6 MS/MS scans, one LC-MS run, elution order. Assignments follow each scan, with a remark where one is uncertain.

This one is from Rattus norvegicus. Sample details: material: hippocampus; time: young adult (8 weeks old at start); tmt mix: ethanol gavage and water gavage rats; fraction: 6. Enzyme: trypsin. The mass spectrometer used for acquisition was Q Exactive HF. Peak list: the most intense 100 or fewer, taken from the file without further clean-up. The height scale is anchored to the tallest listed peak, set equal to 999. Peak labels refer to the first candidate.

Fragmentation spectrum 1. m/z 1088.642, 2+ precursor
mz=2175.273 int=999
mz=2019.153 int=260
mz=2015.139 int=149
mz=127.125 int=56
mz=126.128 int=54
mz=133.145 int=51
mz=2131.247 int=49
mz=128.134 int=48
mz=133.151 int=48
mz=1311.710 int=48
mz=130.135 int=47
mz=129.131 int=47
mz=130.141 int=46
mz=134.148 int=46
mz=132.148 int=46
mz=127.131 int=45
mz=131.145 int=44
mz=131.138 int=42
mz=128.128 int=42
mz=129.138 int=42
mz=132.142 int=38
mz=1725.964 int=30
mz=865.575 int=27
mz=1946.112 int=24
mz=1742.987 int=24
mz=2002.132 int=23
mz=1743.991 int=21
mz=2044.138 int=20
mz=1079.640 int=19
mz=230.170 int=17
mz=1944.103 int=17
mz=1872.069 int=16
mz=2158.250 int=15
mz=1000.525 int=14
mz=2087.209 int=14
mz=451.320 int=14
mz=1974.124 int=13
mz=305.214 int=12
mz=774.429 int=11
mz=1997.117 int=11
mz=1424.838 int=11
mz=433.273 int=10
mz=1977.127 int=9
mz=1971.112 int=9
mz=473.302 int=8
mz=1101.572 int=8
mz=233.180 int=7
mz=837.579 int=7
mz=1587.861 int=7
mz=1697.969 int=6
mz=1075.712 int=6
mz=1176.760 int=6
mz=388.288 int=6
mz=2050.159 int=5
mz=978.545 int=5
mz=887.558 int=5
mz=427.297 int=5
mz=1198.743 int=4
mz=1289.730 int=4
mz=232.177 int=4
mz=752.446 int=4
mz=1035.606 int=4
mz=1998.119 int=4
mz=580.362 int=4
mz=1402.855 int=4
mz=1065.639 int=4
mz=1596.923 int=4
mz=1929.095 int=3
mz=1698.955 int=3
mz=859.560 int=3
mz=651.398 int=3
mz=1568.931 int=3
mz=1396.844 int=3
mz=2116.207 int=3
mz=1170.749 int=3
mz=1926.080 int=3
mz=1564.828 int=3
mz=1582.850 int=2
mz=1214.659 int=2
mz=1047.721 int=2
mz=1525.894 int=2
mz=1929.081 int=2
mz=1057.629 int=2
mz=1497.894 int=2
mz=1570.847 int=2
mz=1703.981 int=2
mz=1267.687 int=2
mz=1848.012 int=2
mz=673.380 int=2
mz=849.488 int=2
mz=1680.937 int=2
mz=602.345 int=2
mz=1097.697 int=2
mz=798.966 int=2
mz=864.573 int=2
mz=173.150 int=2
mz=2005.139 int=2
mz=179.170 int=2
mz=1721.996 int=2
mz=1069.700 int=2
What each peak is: 451.32 [y1 +K[+304.2071]], 580.36 [y2 +E], 651.40 [y3 +A], 752.45 [y4 +T], 1000.53 [y6 +PE[+21.9819]], 1101.57 [y7 +T], 1214.66 [y8 +I], 1311.71 [y9 +P], 433.27 [b1 +[+304.2071]-Q], 865.58 [b2 +K[+304.2071]], 1075.71 [b4 +PI], 1176.76 [b5 +T], 1424.84 [b7 +PE[+21.9819]], 1525.89 [b8 +T], 1596.92 [b9 +A], 798.97 [b9 2+], 1725.96 [b10 +E], 837.58 [a2], 1047.72 [a4], 1396.84 [a7], 1497.89 [a8], 1568.93 [a9], 1697.97 [a10], 1079.64 [p-H2O 2+], 305.21 [whole tag], 126.13 [reporter ion], 127.13 [reporter ion], 127.13 [reporter ion], 128.13 [reporter ion], 128.13 [reporter ion], 129.13 [reporter ion], 129.14 [reporter ion], 130.14 [reporter ion], 130.14 [reporter ion], 131.14 [reporter ion], 131.15 [reporter ion], 132.14 [reporter ion], 132.15 [reporter ion], 133.15 [reporter ion], 133.15 [reporter ion], 134.15 [reporter ion]
Leading candidate: [+304.2071]-QK[+304.2071]PITPETAEK[+304.2071] plus a sodium ion in place of a proton (+21.982 Da), site not determined
Reliability: uncertain

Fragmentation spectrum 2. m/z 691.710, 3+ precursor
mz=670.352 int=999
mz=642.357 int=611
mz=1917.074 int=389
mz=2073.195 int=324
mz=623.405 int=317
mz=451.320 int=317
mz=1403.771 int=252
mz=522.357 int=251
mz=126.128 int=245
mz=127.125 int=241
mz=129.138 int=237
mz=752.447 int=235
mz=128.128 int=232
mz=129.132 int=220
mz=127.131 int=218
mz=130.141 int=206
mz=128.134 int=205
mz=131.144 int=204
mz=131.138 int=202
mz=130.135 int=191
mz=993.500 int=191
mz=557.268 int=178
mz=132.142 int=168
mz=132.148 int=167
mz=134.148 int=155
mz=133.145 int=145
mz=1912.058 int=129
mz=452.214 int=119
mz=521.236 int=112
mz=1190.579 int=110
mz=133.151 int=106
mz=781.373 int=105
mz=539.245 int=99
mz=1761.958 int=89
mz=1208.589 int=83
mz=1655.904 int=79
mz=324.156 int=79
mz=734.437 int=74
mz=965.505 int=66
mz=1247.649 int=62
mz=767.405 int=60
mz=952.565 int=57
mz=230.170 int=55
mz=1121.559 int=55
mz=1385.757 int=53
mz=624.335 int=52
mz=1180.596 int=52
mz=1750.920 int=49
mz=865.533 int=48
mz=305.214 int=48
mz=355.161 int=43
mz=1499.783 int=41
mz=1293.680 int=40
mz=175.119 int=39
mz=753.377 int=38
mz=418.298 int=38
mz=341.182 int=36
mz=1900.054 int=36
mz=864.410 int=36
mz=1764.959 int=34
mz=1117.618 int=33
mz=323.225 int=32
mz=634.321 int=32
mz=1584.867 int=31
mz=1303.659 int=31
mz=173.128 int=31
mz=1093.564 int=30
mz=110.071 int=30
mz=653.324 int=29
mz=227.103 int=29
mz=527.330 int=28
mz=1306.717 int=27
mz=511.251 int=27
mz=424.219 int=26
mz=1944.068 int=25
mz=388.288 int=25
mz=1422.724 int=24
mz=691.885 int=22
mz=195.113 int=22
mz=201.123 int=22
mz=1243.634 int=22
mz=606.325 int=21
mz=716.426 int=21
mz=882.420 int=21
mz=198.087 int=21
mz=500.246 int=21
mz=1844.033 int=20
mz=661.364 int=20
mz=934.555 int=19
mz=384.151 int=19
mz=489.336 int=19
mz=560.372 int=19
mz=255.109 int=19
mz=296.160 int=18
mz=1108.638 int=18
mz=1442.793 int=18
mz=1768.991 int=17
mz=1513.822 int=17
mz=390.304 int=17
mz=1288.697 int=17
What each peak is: 451.32 [y1 +K[+304.2071]], 522.36 [y2 +A], 623.41 [y3 +T], 752.45 [y4 +E], 865.53 [y5 +L], 952.57 [y6 +S], 1306.72 [y9 +PEQ], 1403.77 [y10 +P], 500.25 [b4], 557.27 [b5 +G], 670.35 [b6 +I], 767.41 [b7 +P], 993.50 [b9 +PE], 1121.56 [b10 +Q], 1208.59 [b11 +S], 734.44 [y4-H2O], 934.56 [y6-H2O], 1288.70 [y9-H2O], 1385.76 [y10-H2O], 1655.90 [y13-NH3], 255.11 [b2-NH3], 384.15 [b3-NH3], 653.32 [b6-NH3], 424.22 [b8-NH3 2+], 1190.58 [b11-H2O], 1303.66 [b12-H2O], 642.36 [a6], 965.51 [a9], 1093.56 [a10], 1180.60 [a11], 173.13 [int(SL-CO)], 195.11 [int(PP)], 201.12 [int(SL)], 227.10 [int(PE)], 324.16 [int(PPE)], 355.16 [int(PEQ)], 452.21 [int(PPEQ)], 539.25 [int(PPEQS)], 305.21 [whole tag], 126.13 [reporter ion], 127.13 [reporter ion], 127.13 [reporter ion], 128.13 [reporter ion], 128.13 [reporter ion], 129.13 [reporter ion], 129.14 [reporter ion], 130.14 [reporter ion], 130.14 [reporter ion], 131.14 [reporter ion], 131.14 [reporter ion], 132.14 [reporter ion], 132.15 [reporter ion], 133.15 [reporter ion], 133.15 [reporter ion], 134.15 [reporter ion]
Leading candidate: DREVGIPPEQSLETAK[+304.2071]
Reliability: secure
Order not fixed by the main ion series: D1-V4, P8-E9

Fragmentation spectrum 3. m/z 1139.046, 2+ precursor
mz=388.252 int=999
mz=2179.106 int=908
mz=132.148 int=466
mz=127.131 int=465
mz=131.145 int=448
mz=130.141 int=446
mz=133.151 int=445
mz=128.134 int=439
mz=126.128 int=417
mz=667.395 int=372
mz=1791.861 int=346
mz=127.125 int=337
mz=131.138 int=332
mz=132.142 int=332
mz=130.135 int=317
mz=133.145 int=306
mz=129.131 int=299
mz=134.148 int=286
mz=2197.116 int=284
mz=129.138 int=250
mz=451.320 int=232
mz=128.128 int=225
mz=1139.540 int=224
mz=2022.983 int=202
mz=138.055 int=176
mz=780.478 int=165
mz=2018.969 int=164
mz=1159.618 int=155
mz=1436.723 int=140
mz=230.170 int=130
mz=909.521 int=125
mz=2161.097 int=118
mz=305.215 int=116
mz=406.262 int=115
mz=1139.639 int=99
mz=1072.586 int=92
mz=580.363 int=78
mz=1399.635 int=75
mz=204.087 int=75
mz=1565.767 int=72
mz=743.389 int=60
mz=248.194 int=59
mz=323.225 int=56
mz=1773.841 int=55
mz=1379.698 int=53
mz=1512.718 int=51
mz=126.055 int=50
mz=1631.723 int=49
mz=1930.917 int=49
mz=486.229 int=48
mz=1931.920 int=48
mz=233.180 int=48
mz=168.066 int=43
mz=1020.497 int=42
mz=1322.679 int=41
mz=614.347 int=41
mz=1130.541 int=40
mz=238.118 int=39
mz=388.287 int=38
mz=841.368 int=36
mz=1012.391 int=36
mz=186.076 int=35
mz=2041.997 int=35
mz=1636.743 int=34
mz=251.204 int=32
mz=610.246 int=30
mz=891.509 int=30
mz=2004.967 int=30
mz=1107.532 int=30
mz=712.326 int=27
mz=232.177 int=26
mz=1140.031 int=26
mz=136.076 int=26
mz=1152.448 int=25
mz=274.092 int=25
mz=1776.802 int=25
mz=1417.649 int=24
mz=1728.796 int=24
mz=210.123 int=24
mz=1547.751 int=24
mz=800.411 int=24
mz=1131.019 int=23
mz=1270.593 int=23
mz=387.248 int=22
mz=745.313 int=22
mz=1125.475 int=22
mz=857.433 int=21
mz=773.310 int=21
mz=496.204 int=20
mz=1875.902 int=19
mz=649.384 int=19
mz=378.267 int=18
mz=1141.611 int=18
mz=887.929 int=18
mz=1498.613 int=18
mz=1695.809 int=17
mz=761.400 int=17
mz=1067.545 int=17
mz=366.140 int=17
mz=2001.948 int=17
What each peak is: 451.32 [y1 +K[+304.2071]], 580.36 [y2 +E], 667.40 [y3 +S], 780.48 [y4 +I], 909.52 [y5 +E], 1072.59 [y6 +Y], 1159.62 [y7 +S], 1322.68 [y8 +Y], 1379.70 [y9 +G], 1436.72 [y10 +G], 1565.77 [y11 +E], 1791.86 [y13 +PE], 486.23 [b1 +[+304.2071]-T[+79.9663]], 712.33 [b3 +PE], 841.37 [b4 +E], 649.38 [y3-H2O], 891.51 [y5-H2O], 1141.61 [y7-H2O], 1547.75 [y11-H2O], 1773.84 [y13-H2O], 887.93 [y13-NH3 2+], 614.35 [b3-H3PO4], 743.39 [b4-H3PO4], 800.41 [b5-H3PO4], 857.43 [b6-H3PO4], 1020.50 [b7-H3PO4], 1107.53 [b8-H3PO4], 1270.59 [b9-H3PO4], 1399.64 [b10-H3PO4], 1512.72 [b11-H3PO4], 1728.80 [b13-H3PO4], 1130.54 [p-NH3 2+], 136.08 [imm Y], 305.22 [whole tag], 126.13 [reporter ion], 127.13 [reporter ion], 127.13 [reporter ion], 128.13 [reporter ion], 128.13 [reporter ion], 129.13 [reporter ion], 129.14 [reporter ion], 130.14 [reporter ion], 130.14 [reporter ion], 131.14 [reporter ion], 131.15 [reporter ion], 132.14 [reporter ion], 132.15 [reporter ion], 133.15 [reporter ion], 133.15 [reporter ion], 134.15 [reporter ion]
Leading candidate: [+304.2071]-T[+79.9663]PEEGGYSYEISEK[+304.2071]
Reliability: secure
Order not fixed by the main ion series: P2-E3

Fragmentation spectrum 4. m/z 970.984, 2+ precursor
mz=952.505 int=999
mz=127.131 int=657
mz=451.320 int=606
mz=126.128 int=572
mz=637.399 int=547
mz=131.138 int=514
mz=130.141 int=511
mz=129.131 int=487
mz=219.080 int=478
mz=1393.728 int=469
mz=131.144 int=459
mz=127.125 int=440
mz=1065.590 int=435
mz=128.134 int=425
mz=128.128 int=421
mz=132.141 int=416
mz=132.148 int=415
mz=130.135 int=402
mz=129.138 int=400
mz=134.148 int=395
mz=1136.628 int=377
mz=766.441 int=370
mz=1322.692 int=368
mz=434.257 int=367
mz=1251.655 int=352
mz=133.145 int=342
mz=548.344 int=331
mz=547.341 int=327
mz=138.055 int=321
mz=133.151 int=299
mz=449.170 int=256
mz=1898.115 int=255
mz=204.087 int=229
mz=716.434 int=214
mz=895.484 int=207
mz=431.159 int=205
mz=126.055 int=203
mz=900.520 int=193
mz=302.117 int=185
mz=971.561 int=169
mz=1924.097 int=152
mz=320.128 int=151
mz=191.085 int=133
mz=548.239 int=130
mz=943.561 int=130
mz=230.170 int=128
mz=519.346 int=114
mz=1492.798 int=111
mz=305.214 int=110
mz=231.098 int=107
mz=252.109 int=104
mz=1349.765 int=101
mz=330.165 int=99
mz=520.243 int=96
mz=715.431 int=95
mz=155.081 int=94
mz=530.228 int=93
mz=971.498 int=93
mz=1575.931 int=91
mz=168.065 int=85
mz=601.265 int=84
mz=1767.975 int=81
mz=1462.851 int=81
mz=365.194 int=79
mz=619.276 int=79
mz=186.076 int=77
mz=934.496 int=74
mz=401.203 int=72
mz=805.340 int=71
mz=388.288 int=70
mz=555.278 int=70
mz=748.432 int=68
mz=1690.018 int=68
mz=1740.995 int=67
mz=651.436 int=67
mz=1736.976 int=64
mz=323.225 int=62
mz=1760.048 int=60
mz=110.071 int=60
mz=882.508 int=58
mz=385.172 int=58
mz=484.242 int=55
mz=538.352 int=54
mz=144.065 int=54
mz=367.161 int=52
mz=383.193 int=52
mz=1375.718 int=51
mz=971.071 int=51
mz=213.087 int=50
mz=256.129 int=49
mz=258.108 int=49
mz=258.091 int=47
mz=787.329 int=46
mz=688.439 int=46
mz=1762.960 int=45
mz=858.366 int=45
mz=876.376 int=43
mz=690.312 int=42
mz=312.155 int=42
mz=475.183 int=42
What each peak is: 451.32 [y1 +K[+304.2071]], 637.40 [y2 +W], 766.44 [y3 +E], 895.48 [y4 +E], 952.51 [y5 +G], 1065.59 [y6 +L], 1136.63 [y7 +A], 1251.66 [y8 +D], 1322.69 [y9 +A], 1393.73 [y10 +A], 1492.80 [y11 +V], 219.08 [b2 +M[+15.9949]A], 320.13 [b3 +T], 449.17 [b4 +E], 548.24 [b5 +V], 619.28 [b6 +A], 690.31 [b7 +A], 805.34 [b8 +D], 876.38 [b9 +A], 748.43 [y3-H2O], 934.50 [y5-H2O], 1375.72 [y10-H2O], 155.08 [b2-CH4SO], 256.13 [b3-CH4SO], 302.12 [b3-H2O], 385.17 [b4-CH4SO], 431.16 [b4-H2O], 484.24 [b5-CH4SO], 530.23 [b5-H2O], 555.28 [b6-CH4SO], 601.27 [b6-H2O], 787.33 [b8-H2O], 858.37 [b9-H2O], 191.09 [a2], 520.24 [a5], 213.09 [int(TE-H2O)], 231.10 [int(TE)], 258.11 [int(AAD)], 312.16 [int(TEV-H2O)], 330.17 [int(TEV)], 401.20 [int(ATEV)], 305.21 [whole tag], 126.13 [reporter ion], 127.13 [reporter ion], 127.13 [reporter ion], 128.13 [reporter ion], 128.13 [reporter ion], 129.13 [reporter ion], 129.14 [reporter ion], 130.14 [reporter ion], 130.14 [reporter ion], 131.14 [reporter ion], 131.14 [reporter ion], 132.14 [reporter ion], 132.15 [reporter ion], 133.15 [reporter ion], 133.15 [reporter ion], 134.15 [reporter ion]
Leading candidate: M[+15.9949]ATEVAADALGEEWK[+304.2071]
Reliability: secure
Order not fixed by the main ion series: M1-A2

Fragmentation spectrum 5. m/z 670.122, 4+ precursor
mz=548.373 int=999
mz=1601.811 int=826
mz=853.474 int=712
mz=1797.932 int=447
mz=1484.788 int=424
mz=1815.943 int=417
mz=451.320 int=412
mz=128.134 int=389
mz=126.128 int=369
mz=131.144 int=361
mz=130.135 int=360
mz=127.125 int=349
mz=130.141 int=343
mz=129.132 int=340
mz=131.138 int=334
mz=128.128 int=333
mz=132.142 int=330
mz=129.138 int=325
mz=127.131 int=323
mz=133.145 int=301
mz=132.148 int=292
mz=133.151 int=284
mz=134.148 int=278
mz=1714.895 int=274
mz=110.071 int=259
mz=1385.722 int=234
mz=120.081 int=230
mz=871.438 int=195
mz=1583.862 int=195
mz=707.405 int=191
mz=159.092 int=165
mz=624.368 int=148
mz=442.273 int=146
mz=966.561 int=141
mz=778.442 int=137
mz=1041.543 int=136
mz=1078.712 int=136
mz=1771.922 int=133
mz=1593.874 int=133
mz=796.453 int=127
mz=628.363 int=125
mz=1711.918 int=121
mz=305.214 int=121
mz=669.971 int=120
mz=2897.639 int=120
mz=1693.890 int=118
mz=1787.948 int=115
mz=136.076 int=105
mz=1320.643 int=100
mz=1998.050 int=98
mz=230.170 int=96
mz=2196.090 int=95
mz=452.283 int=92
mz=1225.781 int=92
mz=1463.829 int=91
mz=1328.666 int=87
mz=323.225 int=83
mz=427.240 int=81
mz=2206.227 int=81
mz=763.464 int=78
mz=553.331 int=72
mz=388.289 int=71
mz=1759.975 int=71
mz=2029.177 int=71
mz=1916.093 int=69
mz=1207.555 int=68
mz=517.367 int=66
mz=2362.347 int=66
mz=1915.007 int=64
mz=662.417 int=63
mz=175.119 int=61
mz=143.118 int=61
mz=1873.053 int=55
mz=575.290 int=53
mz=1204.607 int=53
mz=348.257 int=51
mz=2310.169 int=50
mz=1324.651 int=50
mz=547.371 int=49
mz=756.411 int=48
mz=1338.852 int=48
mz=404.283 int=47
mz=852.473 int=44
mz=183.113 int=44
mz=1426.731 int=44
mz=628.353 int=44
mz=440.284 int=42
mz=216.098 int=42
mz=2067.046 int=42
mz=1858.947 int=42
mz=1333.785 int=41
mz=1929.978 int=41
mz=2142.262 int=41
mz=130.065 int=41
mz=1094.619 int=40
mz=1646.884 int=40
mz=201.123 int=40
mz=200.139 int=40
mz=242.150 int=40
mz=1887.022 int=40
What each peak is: 451.32 [y1 +K[+304.2071]], 548.37 [y2 +P], 662.42 [y3 +N], 763.46 [y4 +T], 1385.72 [y10], 1484.79 [y11 +V], 1583.86 [y12 +V], 1711.92 [y13 +Q], 452.28 [b1 +[+304.2071]-F], 553.33 [b2 +T], 624.37 [b3 +A], 796.45 [b5 +TA], 853.47 [b6 +G], 966.56 [b7 +I], 1094.62 [b8 +Q], 1601.81 [b13], 1714.90 [b14 +L], 1815.94 [b15 +T], 1915.01 [b16 +V], 707.41 [b4-H2O], 778.44 [b5-H2O], 1797.93 [b15-H2O], 1998.05 [b17-H2O], 1787.95 [a15], 1887.02 [a16], 183.11 [int(TV-H2O)], 201.12 [int(TV)], 216.10 [int(TN)], 242.15 [int(IQ)], 440.28 [int(IQVV)], 120.08 [imm F], 305.21 [whole tag], 126.13 [reporter ion], 127.13 [reporter ion], 127.13 [reporter ion], 128.13 [reporter ion], 128.13 [reporter ion], 129.13 [reporter ion], 129.14 [reporter ion], 130.14 [reporter ion], 130.14 [reporter ion], 131.14 [reporter ion], 131.14 [reporter ion], 132.14 [reporter ion], 132.15 [reporter ion], 133.15 [reporter ion], 133.15 [reporter ion], 134.15 [reporter ion]
Leading candidate: [+304.2071]-FTATAGIQVVGDDLTVTNPK[+304.2071] and a sodium ion in place of a proton (+21.982 Da), position not fixed by the fragments
Reliability: probable

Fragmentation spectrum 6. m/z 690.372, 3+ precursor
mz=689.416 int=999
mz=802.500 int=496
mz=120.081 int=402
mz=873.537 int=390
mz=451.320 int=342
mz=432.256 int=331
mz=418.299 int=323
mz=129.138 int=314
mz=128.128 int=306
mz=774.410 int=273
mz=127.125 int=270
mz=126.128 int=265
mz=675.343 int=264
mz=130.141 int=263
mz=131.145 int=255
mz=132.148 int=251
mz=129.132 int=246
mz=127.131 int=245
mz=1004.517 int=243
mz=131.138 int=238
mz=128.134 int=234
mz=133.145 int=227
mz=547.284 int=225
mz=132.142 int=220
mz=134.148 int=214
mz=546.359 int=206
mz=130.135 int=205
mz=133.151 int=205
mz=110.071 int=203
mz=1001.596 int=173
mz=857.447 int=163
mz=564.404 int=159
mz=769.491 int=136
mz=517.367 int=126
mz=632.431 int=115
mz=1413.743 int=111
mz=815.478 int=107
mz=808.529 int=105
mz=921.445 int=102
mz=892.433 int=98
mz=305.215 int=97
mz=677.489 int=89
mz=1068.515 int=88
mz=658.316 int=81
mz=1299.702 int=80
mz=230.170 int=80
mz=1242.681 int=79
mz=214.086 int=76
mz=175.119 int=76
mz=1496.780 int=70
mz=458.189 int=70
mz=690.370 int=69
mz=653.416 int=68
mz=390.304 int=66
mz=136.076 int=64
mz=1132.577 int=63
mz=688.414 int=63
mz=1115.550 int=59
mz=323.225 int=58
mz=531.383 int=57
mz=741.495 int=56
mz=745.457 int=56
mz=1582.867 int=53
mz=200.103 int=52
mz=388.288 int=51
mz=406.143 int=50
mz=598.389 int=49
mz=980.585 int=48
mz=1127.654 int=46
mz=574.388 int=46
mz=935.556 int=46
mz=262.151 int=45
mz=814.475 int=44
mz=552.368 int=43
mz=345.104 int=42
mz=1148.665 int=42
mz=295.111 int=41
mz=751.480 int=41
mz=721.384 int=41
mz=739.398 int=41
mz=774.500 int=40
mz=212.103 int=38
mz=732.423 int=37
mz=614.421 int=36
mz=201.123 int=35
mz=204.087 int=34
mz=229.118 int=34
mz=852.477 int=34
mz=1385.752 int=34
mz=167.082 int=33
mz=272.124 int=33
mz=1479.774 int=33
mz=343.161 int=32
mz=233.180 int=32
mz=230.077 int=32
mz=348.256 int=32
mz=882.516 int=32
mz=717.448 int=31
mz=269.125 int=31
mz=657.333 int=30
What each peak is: 175.12 [y1 +R], 262.15 [y2 +S], 432.26 [y4 +GL], 547.28 [y5 +N[+0.9840]], 675.34 [y6 +Q], 774.41 [y7 +V], 921.45 [y8 +M[+15.9949]], 1068.52 [y9 +F], 418.30 [b1 +[+304.2071]-I], 517.37 [b2 +V], 574.39 [b3 +G], 802.50 [b5 +DL], 873.54 [b6 +A], 1001.60 [b7 +Q], 1148.67 [b8 +F], 657.33 [y6-H2O], 658.32 [y6-NH3], 857.45 [y8-CH4SO], 1004.52 [y9-CH4SO], 1132.58 [y10-CH4SO], 390.30 [a1], 774.50 [a5], 690.37 [p 3+], 200.10 [int(AQ)], 201.12 [int(LS)], 229.12 [int(DL)], 272.12 [int(VGD)], 295.11 [int(FM[+15.9949])], 343.16 [int(VQN[+0.9840])], 120.08 [imm F], 305.22 [whole tag], 126.13 [reporter ion], 127.13 [reporter ion], 127.13 [reporter ion], 128.13 [reporter ion], 128.13 [reporter ion], 129.13 [reporter ion], 129.14 [reporter ion], 130.14 [reporter ion], 130.14 [reporter ion], 131.14 [reporter ion], 131.15 [reporter ion], 132.14 [reporter ion], 132.15 [reporter ion], 133.15 [reporter ion], 133.15 [reporter ion], 134.15 [reporter ion]
Leading candidate: [+304.2071]-IVGDLAQFM[+15.9949]VQN[+0.9840]GLSR
Reliability: secure
Order not fixed by the main ion series: D4-L5, G13-L14